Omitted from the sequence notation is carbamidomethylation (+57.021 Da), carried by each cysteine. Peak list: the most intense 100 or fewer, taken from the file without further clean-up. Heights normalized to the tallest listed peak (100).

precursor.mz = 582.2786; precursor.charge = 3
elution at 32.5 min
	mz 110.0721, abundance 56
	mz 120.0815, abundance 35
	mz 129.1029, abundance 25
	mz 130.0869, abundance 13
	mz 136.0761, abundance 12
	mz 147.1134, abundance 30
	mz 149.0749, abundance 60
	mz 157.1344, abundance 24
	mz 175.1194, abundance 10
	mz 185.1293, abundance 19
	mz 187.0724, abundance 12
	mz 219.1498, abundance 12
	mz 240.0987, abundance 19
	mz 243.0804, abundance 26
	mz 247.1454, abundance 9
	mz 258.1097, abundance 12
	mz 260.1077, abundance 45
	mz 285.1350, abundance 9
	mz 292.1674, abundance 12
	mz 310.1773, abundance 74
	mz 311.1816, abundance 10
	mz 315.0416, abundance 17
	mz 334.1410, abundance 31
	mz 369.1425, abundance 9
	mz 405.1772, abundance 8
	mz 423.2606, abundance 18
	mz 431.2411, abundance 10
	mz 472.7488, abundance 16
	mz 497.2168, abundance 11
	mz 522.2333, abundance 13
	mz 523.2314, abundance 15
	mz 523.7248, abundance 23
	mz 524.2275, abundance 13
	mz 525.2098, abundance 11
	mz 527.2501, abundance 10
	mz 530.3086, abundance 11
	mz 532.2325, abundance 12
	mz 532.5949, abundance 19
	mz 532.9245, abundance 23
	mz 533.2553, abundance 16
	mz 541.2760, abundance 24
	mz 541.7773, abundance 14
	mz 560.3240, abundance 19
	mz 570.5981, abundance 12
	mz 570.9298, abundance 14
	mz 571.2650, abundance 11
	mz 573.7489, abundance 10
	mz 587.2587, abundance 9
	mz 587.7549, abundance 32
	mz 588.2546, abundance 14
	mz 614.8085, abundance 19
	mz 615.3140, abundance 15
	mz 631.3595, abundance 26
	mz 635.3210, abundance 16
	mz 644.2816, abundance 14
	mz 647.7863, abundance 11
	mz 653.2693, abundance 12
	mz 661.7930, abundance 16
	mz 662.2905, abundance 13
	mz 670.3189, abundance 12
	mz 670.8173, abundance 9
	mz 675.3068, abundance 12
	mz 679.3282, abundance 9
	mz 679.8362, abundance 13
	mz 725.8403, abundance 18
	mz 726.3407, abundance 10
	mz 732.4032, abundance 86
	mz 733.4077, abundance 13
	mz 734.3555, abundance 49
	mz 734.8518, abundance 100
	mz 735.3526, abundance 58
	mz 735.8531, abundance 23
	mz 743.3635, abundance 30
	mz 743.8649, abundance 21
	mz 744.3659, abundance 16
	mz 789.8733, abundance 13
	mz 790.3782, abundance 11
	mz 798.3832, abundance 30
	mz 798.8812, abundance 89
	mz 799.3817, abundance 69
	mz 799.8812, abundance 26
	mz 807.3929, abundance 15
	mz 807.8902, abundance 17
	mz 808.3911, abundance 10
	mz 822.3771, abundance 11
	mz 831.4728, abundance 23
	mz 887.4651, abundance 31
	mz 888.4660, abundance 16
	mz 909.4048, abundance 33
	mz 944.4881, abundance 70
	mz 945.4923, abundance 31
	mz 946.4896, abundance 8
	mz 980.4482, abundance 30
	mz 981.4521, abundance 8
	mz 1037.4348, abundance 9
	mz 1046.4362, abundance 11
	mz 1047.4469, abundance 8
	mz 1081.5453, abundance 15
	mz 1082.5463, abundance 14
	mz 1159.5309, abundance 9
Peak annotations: 147.1134: y1 +K, 310.1773: y2 +Y, 423.2606: y3 +I, 560.3240: y4 +H, 887.4651: y7 +PTE, 944.4881: y8 +G, 472.7488: y8(2+), 1081.5453: y9 +H, 541.2760: y9(2+), 614.8085: y10(2+) +F, 679.3282: y11(2+) +E, 743.3635: y12(2+) +Q, 807.3929: y13(2+) +Q, 260.1077: b2 +MQ, 661.7930: b11(2+), 129.1029: y1-H2O, 130.0869: y1-NH3, 292.1674: y2-H2O, 670.3189: y11-H2O(2+), 734.3555: y12-H2O(2+), 734.8518: y12-NH3(2+), 798.3832: y13-H2O(2+), 798.8812: y13-NH3(2+), 243.0804: b2-NH3, 653.2693: b11-NH3(2+), 240.0987: int QE-H2O, 258.1097: int QE, 285.1350: int FH, 405.1772: int QEF, 110.0721: immonium H, 120.0815: immonium F, 136.0761: immonium Y, 311.1816: y2 isotope, 541.7773: y9(2+) isotope, 615.3140: y10(2+) isotope, 662.2905: b11(2+) isotope, 670.8173: y11-H2O(2+) isotope, 679.8362: y11(2+) isotope, 735.3526: y12-NH3(2+) isotope, 735.8531: y12-NH3(2+) 2nd isotope, 743.8649: y12(2+) isotope, 744.3659: y12(2+) 2nd isotope, 799.3817: y13-NH3(2+) isotope, 799.8812: y13-NH3(2+) 2nd isotope, 807.8902: y13(2+) isotope, 808.3911: y13(2+) 2nd isotope, 888.4660: y7 isotope, 945.4923: y8 isotope, 946.4896: y8 2nd isotope, 1082.5463: y9 isotope
Suggested sequence: MQQEFHGPTEHIYK
Posterior probability: 99%
Next best: none in contention
Calculated mass: 1743.8039 Da | Mass error: +5.8 ppm | Explained intensity: 61% | Neutral mass: 1743.814 Da | Order not shown by the fragments: P8-E10

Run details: The sample was prepared from Homo sapiens. Digestion: trypsin. Fragmentation = HCD.